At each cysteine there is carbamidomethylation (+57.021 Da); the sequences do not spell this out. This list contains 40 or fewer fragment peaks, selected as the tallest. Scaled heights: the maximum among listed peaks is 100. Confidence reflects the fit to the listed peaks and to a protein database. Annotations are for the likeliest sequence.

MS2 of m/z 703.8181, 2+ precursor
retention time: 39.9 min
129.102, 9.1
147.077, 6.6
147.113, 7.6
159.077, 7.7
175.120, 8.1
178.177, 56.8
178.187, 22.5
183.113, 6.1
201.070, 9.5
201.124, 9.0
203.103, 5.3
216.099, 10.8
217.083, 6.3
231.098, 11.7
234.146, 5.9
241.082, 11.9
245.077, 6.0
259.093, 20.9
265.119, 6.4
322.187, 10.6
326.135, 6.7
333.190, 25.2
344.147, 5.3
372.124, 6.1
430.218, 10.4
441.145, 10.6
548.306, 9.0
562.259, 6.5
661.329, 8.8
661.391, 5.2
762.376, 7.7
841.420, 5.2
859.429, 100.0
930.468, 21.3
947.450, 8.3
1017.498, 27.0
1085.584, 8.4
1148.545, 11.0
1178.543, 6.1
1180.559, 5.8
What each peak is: int. SA at 159.077, y_1 at 175.120, int. TV-H2O at 183.113, int. TV at 201.124, a_2 at 231.098, b_2-H2O at 241.082, b_2 at 259.093, y_3 at 333.190, b_3-H2O at 372.124, y_8++ at 430.218, y_5 at 562.259, y_6 at 661.329, y_7 at 762.376, y_8-H2O at 841.420, y_8 at 859.429, y_9 at 930.468, y_10 at 1017.498, y_11 at 1148.545
Best hit: EEMSAPTVNDGTR (0.99)
PTMs: none; Chemical formula: C55H91N17O24S; Mass error: +5.2 ppm; Share of listed intensity explained: 57%; Bonds covered: 9 of 12; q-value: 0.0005; Source protein: Ubiquitin carboxyl-terminal hydrolase 11 (Usp11, Q99K46); Position in protein: 624-636; Taxon: Mus musculus; Precursor neutral mass: 1405.622 Da; Stretches of unproven order: N9-D10, G11-T12

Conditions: Experimental condition: organism: Mus musculus; material: brain; treatment: fucosidase. Digested with trypsin. Instrument used: Orbitrap Fusion Lumos. Fragmentation used: HCD.